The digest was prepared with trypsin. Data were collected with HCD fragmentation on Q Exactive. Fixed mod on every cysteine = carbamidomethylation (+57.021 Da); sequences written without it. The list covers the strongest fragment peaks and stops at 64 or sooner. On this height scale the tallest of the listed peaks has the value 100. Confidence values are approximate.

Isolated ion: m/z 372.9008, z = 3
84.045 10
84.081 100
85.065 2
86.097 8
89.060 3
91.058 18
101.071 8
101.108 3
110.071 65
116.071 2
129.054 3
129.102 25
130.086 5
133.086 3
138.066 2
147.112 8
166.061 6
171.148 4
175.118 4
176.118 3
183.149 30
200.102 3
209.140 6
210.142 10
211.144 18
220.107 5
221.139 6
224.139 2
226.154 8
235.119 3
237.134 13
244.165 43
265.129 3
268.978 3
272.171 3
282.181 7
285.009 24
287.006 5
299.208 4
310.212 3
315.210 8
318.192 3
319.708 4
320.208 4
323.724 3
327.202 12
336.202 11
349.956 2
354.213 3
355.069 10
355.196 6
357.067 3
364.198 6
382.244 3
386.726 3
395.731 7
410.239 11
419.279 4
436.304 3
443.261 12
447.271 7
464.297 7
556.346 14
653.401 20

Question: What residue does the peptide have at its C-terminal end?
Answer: Lysine, K.

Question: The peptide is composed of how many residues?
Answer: 10 residues in total.

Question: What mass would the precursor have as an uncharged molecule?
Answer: From (m/z − 1.00728) × 3 we get 1115.681 Da.

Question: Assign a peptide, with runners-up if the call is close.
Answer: KVVHPLAQPK
Confidence: 99%

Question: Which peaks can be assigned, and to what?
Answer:
Q-17 immonium: 84.05
K-17 immonium: 84.08
L/I immonium: 86.10
Q immonium: 101.07
a1: 101.11
H immonium: 110.07
y1-18: 129.10
y1-17: 130.09
y1: 147.11
b2-17: 211.14
b4-17(2+): 224.14
y2-18: 226.15
y2: 244.17
b5-18(2+): 272.17
int(PLA): 282.18
b3-17: 310.21
y6(2+): 327.20
int(VVH): 336.20
y3-18: 354.21
y3-17: 355.20
y7(2+): 395.73
int(PLAQ): 410.24
a4: 436.30
y4: 443.26
b4-17: 447.27
b4: 464.30
y5: 556.35
y6: 653.40

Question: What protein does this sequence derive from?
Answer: Pro-epidermal growth factor (EGF, P01133), residues 296 to 305.

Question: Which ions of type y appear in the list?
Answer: y1, y2, y4, y5, y6 and y7.